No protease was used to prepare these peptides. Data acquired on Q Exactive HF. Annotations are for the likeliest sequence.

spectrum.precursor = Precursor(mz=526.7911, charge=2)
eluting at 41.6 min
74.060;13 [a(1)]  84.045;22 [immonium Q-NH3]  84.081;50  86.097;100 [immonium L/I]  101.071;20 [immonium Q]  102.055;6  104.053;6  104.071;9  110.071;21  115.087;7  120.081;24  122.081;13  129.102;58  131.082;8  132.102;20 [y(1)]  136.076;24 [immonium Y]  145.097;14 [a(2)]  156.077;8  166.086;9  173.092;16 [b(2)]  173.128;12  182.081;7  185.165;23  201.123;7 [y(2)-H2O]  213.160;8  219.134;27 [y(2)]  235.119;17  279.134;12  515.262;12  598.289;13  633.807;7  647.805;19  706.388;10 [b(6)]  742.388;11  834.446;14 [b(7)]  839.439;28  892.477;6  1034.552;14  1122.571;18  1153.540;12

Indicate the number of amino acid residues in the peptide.
Peptide length = 9 residues.

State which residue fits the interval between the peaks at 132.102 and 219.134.
The distance between the peaks is 87.032, which fits the residue mass of serine (S), 87.032.

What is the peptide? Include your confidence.
TAIRTYQSI
ID confidence: secure, 98%
Other candidates: none close

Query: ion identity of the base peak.
It is immonium L/I at m/z 86.097: the immonium ion of leucine or isoleucine.

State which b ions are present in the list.
b2, b6 and b7.